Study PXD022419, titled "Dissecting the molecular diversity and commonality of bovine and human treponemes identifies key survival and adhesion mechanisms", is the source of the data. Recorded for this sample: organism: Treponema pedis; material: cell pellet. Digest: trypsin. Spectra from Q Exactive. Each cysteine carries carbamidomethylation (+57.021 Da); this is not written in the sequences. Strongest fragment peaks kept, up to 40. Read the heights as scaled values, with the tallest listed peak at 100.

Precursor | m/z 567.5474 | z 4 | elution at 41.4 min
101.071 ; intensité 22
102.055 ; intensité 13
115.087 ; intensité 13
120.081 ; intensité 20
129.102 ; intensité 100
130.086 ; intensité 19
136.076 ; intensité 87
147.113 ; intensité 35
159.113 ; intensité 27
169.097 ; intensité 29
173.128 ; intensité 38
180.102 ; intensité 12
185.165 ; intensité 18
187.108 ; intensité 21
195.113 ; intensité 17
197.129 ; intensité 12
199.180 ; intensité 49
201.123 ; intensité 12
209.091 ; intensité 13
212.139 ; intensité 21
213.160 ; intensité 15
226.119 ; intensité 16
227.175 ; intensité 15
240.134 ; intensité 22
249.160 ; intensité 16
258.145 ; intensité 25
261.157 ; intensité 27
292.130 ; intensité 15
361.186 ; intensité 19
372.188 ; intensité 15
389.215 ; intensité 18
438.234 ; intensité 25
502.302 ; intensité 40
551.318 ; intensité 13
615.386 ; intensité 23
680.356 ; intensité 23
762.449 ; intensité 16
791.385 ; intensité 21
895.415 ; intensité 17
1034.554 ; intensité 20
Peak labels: y1 +K at 147.11, y3 +YQ at 438.23, y4 +L at 551.32, y5 +E at 680.36, b2 +LL at 227.18, b7 at 895.42, y1-H2O at 129.10, y1-NH3 at 130.09, y2-NH3 at 258.15, y6-NH3 at 791.39, a2 at 199.18, imm(Q) at 101.07, imm(E) at 102.06, imm(Y) at 136.08
Peptide call: LLM[Oxidation]DKDYIKEPPQELYQK (confidence 90%)
PTMs: oxidation on M3
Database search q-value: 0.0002
From protein: Malate dehydrogenase (TPE_1890, S6A8T0)
Location: 467-484
Order not fixed by the main ion series: M3-Y7, I8-Q13, Y16-Q17